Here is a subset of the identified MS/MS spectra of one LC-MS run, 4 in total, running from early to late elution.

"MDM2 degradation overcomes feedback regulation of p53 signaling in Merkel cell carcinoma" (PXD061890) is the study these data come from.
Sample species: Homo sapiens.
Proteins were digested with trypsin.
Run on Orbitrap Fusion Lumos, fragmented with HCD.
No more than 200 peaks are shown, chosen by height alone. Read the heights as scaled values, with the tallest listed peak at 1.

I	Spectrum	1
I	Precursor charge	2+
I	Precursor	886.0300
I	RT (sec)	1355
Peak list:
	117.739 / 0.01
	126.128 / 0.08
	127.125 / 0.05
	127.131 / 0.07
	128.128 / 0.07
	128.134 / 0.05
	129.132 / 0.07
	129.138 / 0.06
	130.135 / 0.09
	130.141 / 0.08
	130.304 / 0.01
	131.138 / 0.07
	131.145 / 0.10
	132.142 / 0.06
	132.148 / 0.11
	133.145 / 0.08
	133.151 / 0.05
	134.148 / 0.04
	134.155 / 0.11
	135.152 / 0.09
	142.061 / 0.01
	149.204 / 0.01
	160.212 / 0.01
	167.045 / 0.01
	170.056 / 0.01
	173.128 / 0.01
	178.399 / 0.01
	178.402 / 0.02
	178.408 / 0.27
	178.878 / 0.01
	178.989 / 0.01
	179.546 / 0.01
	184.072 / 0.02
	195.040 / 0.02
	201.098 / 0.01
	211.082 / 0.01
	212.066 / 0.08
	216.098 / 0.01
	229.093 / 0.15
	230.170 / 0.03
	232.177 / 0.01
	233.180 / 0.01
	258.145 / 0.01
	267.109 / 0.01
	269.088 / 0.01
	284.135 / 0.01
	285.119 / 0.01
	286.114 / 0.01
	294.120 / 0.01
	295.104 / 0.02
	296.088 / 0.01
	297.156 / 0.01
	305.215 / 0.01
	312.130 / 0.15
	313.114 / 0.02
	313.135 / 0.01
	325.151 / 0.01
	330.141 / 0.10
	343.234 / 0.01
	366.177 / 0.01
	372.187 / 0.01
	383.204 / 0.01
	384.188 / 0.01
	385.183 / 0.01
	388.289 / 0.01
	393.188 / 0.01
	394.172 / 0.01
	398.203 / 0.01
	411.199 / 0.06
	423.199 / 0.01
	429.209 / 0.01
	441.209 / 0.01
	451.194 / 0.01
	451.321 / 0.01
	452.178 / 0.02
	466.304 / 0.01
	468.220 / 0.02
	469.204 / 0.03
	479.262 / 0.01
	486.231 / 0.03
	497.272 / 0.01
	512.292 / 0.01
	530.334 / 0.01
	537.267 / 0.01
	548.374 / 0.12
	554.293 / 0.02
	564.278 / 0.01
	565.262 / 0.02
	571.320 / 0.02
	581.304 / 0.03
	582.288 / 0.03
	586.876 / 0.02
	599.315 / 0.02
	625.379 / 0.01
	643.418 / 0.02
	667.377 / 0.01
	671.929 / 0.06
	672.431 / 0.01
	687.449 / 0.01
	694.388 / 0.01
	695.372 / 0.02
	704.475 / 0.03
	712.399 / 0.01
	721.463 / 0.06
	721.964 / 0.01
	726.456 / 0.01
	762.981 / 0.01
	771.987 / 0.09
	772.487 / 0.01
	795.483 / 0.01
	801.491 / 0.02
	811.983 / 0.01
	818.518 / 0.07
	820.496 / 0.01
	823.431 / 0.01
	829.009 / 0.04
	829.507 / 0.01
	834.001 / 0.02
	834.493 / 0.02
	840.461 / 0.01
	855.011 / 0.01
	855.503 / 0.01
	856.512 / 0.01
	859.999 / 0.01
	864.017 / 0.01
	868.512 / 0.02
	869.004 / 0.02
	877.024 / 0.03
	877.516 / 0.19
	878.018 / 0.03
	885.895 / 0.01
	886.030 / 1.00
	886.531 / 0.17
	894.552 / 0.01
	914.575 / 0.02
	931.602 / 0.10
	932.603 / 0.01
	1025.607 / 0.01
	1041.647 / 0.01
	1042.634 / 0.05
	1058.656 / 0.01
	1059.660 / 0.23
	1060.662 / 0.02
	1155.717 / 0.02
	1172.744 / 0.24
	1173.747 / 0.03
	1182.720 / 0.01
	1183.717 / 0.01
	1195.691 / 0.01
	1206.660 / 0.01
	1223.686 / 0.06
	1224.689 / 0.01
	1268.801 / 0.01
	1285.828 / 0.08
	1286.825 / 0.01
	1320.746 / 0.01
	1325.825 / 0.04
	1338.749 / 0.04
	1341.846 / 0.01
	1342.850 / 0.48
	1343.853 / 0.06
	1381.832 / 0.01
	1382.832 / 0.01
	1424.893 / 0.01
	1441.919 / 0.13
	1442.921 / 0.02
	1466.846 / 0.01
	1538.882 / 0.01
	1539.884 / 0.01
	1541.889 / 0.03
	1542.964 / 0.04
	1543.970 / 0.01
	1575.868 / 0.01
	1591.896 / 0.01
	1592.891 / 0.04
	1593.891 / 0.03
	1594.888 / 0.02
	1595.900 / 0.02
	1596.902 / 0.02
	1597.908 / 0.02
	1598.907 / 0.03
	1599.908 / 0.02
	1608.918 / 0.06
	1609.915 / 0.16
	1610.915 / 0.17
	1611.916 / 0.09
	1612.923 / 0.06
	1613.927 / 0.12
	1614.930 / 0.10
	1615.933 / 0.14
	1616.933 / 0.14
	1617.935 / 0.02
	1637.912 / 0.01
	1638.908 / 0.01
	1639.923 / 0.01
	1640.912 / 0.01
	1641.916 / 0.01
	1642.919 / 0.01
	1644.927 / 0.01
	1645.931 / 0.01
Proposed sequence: NNTVGLIQLNRPK[TMTpro]
Posterior probability: 0.99
Not ruled out: none
Modifications: a TMTpro tag on K13
Bond coverage: 12 of 12
Species: Homo sapiens
Precursor neutral mass: 1770.045 Da
Annotated peaks: reporter ion (126.128) | reporter ion (127.125) | reporter ion (127.131) | reporter ion (128.128) | reporter ion (128.134) | reporter ion (129.132) | reporter ion (129.138) | reporter ion (130.135) | reporter ion (130.141) | reporter ion (131.138) | reporter ion (131.145) | reporter ion (132.142) | reporter ion (132.148) | reporter ion (133.145) | reporter ion (133.151) | reporter ion (134.148) | reporter ion (134.155) | reporter ion (135.152) | a2 (201.098) | b2-H2O (211.082) | b2-NH3 (212.066) | int. NT (216.098) | b2 (229.093) | int. TVG (258.145) | tag ion (305.215) | b3-H2O (312.130) | b3-NH3 (313.114) | b3-H2O iso1 (313.135) | b3 (330.141) | int. NTVG (372.187) | b4-H2O (411.199) | b4 (429.209) | y1 (451.321) | b5-H2O (468.220) | b5-NH3 (469.204) | b5 (486.231) | int. QLNR (512.292) | y6++ (530.334) | y2 (548.374) | a6 (571.320) | b6-H2O (581.304) | b6-NH3 (582.288) | y7++ (586.876) | b6 (599.315) | y8++ (643.418) | y9++ (671.929) | y9++ iso1 (672.431) | y3-NH3 (687.449) | b7-H2O (694.388) | b7-NH3 (695.372) | y3 (704.475) | b7 (712.399) | y10++ (721.463) | y10++ iso1 (721.964) | y11-H2O++ (762.981) | y11++ (771.987) | y11++ iso1 (772.487) | y4-NH3 (801.491) | y4 (818.518) | y12-NH3++ (820.496) | b8-NH3 (823.431) | y12++ (829.009) | y12++ iso1 (829.507) | b8 (840.461) | precursor-H2O++ (877.024) | precursor-NH3++ (877.516) | precursor-NH3++ iso1 (878.018) | precursor++ (886.030) | precursor++ iso1 (886.531) | y5-NH3 (914.575) | y5 (931.602) | y5 iso1 (932.603) | y6-NH3 (1042.634) | y6 (1059.660) | y6 iso1 (1060.662) | y7-NH3 (1155.717) | y7 (1172.744) | y7 iso1 (1173.747) | a11 (1195.691) | b11-NH3 (1206.660) | b11 (1223.686) | b11 iso1 (1224.689) | y8-NH3 (1268.801) | y8 (1285.828) | y8 iso1 (1286.825) | b12 (1320.746) | y9-NH3 (1325.825) | y9 (1342.850) | y9 iso1 (1343.853) | y10-NH3 (1424.893) | y10 (1441.919) | y10 iso1 (1442.921) | y11 (1542.964) | y11 iso1 (1543.970)

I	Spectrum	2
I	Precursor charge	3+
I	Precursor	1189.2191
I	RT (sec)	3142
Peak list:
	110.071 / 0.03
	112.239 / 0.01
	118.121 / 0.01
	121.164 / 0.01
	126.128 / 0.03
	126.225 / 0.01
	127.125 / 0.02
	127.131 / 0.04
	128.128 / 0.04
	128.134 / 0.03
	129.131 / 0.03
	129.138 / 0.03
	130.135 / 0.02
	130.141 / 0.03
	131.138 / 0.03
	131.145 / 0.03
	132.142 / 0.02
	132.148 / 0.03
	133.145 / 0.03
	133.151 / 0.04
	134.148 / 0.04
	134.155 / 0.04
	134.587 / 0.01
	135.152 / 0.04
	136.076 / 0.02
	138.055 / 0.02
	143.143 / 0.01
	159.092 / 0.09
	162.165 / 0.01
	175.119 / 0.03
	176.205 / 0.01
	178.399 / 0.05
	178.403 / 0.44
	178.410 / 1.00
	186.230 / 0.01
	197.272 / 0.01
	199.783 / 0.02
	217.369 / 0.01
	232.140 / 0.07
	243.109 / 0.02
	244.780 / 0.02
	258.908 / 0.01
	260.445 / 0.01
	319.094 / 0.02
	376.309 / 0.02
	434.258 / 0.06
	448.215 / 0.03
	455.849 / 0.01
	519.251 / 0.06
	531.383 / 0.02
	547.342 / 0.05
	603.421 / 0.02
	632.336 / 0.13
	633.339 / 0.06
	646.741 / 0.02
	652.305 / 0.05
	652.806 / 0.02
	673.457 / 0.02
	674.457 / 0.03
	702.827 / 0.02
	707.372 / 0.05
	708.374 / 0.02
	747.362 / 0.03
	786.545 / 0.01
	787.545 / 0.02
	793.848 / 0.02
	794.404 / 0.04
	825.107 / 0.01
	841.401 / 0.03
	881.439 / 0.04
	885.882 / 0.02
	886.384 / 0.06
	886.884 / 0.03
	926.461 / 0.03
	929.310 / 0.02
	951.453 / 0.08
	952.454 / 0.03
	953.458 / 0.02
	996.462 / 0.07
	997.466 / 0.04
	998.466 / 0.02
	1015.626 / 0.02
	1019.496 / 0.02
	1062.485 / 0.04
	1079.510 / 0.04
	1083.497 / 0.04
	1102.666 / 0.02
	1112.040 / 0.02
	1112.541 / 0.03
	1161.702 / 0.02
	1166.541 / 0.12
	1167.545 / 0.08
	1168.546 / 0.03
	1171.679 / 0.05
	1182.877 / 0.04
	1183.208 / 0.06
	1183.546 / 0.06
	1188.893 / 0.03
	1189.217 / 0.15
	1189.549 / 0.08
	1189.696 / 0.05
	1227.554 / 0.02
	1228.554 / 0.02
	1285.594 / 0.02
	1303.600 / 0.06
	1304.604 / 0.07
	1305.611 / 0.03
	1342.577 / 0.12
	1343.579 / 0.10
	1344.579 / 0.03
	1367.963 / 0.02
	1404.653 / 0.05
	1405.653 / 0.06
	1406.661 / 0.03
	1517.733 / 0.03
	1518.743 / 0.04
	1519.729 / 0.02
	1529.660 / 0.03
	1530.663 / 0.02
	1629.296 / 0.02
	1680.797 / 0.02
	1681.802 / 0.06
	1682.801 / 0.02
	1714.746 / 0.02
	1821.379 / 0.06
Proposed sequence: [TMTpro]-EIC[Carbamidomethyl]SSDSGSDWGQGIYLTHSQGFDIASEGR selected as M+2
Posterior probability: 0.99
Not ruled out: none
Modifications: a TMTpro tag on the N-terminus and carbamidomethylation on C3
Bond coverage: 22 of 29
Species: Homo sapiens
Precursor neutral mass: 3564.635 Da (M+2 peak)
Annotated peaks: Imm-H (110.071) | reporter ion (126.128) | reporter ion (127.125) | reporter ion (127.131) | reporter ion (128.128) | reporter ion (128.134) | reporter ion (129.131) | reporter ion (129.138) | reporter ion (130.135) | reporter ion (130.141) | reporter ion (131.138) | reporter ion (131.145) | reporter ion (132.142) | reporter ion (132.148) | reporter ion (133.145) | reporter ion (133.151) | reporter ion (134.148) | reporter ion (134.155) | reporter ion (135.152) | Imm-Y (136.076) | Imm-W (159.092) | y1 (175.119) | y2 (232.140) | int. GQG (243.109) | b1 (434.258) | y4 (448.215) | y5 (519.251) | b2 (547.342) | y6 (632.336) | y6 iso1 (633.339) | y12++ (652.305) | y12++ iso1 (652.806) | y13++ (702.827) | b3 (707.372) | b3 iso1 (708.374) | y7 (747.362) | b4 (794.404) | b5 (881.439) | y9 (951.453) | y9 iso1 (952.454) | y9 iso2 (953.458) | b6 (996.462) | b6 iso1 (997.466) | b6 iso2 (998.466) | y10-NH3 (1062.485) | y10 (1079.510) | b7 (1083.497) | y11 (1166.541) | y11 iso1 (1167.545) | y11 iso2 (1168.546) | precursor-NH3+++ (1182.877) | precursor-NH3+++ iso1 (1183.208) | precursor-NH3+++ iso2 (1183.546) | b9 (1227.554) | b9 iso1 (1228.554) | y12-H2O (1285.594) | y12 (1303.600) | y12 iso1 (1304.604) | y12 iso2 (1305.611) | b10 (1342.577) | b10 iso1 (1343.579) | b10 iso2 (1344.579) | y13 (1404.653) | y13 iso1 (1405.653) | y13 iso2 (1406.661) | y14 (1517.733) | y14 iso1 (1518.743) | y15 (1680.797) | y15 iso1 (1681.802) | y15 iso2 (1682.801)

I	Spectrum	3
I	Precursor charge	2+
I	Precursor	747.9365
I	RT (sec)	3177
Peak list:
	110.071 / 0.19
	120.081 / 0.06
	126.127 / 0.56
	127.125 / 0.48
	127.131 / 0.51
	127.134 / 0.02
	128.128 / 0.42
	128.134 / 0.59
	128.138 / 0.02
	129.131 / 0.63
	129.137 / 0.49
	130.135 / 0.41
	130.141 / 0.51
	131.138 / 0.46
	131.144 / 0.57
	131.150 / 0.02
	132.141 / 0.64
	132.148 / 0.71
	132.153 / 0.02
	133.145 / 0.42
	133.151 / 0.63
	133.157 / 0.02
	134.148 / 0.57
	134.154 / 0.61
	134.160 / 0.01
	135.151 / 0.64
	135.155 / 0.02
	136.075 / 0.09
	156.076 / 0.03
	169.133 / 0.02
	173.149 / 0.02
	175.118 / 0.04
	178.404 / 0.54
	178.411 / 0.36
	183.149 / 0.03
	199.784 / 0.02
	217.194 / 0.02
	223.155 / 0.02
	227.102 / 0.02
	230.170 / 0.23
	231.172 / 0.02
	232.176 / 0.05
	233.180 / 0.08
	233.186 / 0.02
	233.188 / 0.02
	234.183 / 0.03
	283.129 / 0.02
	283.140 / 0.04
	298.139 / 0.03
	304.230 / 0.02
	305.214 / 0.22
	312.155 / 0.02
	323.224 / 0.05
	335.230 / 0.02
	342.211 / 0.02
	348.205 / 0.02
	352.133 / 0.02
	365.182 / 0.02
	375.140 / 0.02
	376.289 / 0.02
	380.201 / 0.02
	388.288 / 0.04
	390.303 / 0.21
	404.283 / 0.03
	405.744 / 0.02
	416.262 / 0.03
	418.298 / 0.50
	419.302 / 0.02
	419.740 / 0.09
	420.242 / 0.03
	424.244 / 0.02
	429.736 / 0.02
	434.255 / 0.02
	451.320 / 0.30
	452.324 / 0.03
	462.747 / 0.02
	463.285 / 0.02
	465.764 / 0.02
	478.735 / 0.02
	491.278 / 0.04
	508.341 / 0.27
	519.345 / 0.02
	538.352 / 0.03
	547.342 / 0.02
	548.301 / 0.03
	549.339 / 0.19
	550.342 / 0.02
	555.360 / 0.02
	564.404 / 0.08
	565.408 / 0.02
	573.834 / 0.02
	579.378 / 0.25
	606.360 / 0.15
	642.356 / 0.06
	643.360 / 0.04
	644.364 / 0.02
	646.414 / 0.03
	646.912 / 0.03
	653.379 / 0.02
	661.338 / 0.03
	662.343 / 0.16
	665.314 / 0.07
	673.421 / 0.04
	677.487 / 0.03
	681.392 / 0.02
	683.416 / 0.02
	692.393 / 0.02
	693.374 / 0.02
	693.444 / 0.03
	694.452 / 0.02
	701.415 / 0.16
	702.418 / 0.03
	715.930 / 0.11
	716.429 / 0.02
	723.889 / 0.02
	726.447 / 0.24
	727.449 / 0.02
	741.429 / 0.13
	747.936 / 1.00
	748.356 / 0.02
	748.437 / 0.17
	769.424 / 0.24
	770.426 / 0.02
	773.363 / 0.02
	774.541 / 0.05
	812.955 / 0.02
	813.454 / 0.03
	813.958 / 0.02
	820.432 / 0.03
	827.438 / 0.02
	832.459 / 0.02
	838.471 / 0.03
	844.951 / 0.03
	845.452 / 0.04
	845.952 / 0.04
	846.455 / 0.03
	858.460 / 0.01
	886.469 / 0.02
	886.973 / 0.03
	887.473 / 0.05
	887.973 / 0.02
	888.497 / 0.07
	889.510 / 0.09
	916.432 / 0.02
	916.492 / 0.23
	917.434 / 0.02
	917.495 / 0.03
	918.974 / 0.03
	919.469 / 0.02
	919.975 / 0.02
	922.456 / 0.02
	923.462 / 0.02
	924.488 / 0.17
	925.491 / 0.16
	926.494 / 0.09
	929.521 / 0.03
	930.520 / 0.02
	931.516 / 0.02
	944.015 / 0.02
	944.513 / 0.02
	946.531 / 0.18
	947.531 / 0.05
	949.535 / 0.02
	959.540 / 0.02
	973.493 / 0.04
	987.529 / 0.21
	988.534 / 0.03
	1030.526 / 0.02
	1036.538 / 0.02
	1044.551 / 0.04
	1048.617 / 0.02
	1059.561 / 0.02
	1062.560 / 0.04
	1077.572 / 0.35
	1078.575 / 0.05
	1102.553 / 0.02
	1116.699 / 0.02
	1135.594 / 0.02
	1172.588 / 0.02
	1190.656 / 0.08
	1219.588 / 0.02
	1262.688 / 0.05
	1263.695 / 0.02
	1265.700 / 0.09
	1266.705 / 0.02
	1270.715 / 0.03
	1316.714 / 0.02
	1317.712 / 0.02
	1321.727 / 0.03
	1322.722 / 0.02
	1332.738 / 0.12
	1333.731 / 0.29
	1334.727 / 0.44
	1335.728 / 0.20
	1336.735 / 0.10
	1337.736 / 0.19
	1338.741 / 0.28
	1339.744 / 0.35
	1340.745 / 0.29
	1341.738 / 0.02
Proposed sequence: [TMTpro]-IMGYFAGK[TMTpro]
Posterior probability: 0.99
Not ruled out: none
Modifications: a TMTpro tag on the N-terminus and a TMTpro tag on K8
Bond coverage: 7 of 7
Species: Homo sapiens
Precursor neutral mass: 1493.858 Da
Annotated peaks: Imm-F (120.081) | reporter ion (126.127) | reporter ion (127.125) | reporter ion (127.131) | reporter ion (127.134) | reporter ion (128.128) | reporter ion (128.134) | reporter ion (128.138) | reporter ion (129.131) | reporter ion (129.137) | reporter ion (130.135) | reporter ion (130.141) | reporter ion (131.138) | reporter ion (131.144) | reporter ion (131.150) | reporter ion (132.141) | reporter ion (132.148) | reporter ion (132.153) | reporter ion (133.145) | reporter ion (133.151) | reporter ion (133.157) | reporter ion (134.148) | reporter ion (134.154) | reporter ion (134.160) | reporter ion (135.151) | reporter ion (135.155) | Imm-Y (136.075) | tag ion (305.214) | int. MGY (352.133) | a1 (390.303) | b1 (418.298) | b1 iso1 (419.302) | y1 (451.320) | y1 iso1 (452.324) | y2 (508.341) | b2 (549.339) | b2 iso1 (550.342) | y3 (579.378) | b3 (606.360) | y4 (726.447) | y4 iso1 (727.449) | a4 (741.429) | precursor++ (747.936) | precursor++ iso1 (748.437) | b4 (769.424) | b4 iso1 (770.426) | a5 (888.497) | y5 (889.510) | b5 (916.492) | b5 iso1 (917.495) | y6 (946.531) | y6 iso1 (947.531) | a6 (959.540) | b6 (987.529) | b6 iso1 (988.534) | b7 (1044.551) | y7 (1077.572) | y7 iso1 (1078.575)

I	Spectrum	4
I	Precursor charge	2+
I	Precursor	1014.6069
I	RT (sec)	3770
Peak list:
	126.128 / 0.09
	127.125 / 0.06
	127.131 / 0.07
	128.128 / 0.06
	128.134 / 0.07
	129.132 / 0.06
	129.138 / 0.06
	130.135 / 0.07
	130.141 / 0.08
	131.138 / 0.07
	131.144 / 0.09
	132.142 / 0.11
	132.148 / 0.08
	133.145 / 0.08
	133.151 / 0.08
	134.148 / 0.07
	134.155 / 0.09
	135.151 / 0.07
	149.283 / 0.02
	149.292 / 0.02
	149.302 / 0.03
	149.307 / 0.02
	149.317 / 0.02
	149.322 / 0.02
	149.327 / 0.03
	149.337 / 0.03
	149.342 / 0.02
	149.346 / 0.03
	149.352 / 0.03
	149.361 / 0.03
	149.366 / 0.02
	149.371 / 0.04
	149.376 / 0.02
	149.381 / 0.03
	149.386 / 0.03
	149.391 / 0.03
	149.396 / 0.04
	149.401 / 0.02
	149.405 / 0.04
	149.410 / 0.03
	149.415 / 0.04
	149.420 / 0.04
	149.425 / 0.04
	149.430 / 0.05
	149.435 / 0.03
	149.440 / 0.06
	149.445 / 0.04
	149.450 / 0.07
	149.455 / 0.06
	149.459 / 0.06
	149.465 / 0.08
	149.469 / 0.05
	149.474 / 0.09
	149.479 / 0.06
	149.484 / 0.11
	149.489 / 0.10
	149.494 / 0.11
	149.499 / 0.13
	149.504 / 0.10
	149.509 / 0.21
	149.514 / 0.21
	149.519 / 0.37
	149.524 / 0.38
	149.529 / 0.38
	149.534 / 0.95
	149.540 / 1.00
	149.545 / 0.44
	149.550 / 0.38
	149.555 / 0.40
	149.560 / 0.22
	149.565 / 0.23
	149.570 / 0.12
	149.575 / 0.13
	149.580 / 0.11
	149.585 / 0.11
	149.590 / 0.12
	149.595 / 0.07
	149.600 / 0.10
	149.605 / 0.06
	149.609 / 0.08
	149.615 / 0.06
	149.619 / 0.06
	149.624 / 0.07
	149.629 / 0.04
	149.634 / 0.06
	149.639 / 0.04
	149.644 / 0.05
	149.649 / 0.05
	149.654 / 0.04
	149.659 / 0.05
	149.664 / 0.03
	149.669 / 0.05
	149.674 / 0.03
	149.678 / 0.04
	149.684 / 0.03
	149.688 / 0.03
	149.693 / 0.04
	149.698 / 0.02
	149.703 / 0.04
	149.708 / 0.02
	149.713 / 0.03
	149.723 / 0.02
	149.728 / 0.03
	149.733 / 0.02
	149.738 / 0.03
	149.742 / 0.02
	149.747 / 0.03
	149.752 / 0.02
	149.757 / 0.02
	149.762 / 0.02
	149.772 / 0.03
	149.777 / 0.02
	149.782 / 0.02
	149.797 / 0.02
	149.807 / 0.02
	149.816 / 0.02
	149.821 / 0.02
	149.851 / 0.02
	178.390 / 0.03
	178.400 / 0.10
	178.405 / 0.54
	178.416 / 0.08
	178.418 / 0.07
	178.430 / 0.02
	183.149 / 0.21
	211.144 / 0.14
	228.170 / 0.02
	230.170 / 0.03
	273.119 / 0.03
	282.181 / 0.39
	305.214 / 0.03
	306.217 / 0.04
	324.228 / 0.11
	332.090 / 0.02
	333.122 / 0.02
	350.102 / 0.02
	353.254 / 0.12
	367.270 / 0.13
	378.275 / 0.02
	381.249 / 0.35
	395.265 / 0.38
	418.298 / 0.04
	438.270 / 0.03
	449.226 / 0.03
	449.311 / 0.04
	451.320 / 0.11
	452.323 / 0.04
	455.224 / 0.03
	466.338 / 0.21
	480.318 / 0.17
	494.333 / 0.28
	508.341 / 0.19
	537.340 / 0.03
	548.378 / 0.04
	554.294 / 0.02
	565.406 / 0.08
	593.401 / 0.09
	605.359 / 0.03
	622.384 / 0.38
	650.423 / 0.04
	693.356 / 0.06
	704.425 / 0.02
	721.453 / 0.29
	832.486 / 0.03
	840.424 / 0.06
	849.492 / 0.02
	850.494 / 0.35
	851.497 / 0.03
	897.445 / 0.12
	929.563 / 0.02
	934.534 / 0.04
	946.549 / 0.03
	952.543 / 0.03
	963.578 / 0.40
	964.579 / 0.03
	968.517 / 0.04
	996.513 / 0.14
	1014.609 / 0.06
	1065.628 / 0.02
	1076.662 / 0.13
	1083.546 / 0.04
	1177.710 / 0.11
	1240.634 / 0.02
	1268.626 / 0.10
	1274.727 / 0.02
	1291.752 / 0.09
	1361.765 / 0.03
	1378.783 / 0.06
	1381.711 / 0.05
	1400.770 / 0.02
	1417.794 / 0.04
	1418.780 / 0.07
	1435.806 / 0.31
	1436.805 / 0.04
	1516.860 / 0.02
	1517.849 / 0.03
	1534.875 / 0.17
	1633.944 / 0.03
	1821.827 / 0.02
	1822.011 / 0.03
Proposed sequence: LPLAVVGSNTIIEVNGK[TMTpro]
Posterior probability: 0.99
Not ruled out: none
Modifications: a TMTpro tag on K17
Bond coverage: 15 of 16
Species: Homo sapiens
Precursor neutral mass: 2027.199 Da
Annotated peaks: reporter ion (126.128) | reporter ion (127.125) | reporter ion (127.131) | reporter ion (128.128) | reporter ion (128.134) | reporter ion (129.132) | reporter ion (129.138) | reporter ion (130.135) | reporter ion (130.141) | reporter ion (131.138) | reporter ion (131.144) | reporter ion (132.142) | reporter ion (132.148) | reporter ion (133.145) | reporter ion (133.151) | reporter ion (134.148) | reporter ion (134.155) | reporter ion (135.151) | a2 (183.149) | b2 (211.144) | int. PLA (282.181) | tag ion (305.214) | b3-H2O (306.217) | b3 (324.228) | a4 (367.270) | int. PLAV (381.249) | b4 (395.265) | y1 (451.320) | y1 iso1 (452.323) | a5 (466.338) | int. PLAVV (480.318) | b5 (494.333) | y2 (508.341) | int. PLAVVG (537.340) | a6 (565.406) | b6 (593.401) | y3-NH3 (605.359) | y3 (622.384) | b7 (650.423) | y4-NH3 (704.425) | y4 (721.453) | y5-H2O (832.486) | y5 (850.494) | y5 iso1 (851.497) | b10-H2O (934.534) | y6-NH3 (946.549) | b10 (952.543) | y6 (963.578) | y6 iso1 (964.579) | precursor++ (1014.609) | b11 (1065.628) | y7 (1076.662) | y8 (1177.710) | y9-NH3 (1274.727) | y9 (1291.752) | y10-NH3 (1361.765) | y10 (1378.783) | y11-H2O (1417.794) | y11-NH3 (1418.780) | y11 (1435.806) | y11 iso1 (1436.805) | y12-H2O (1516.860) | y12-NH3 (1517.849) | y12 (1534.875) | y13 (1633.944)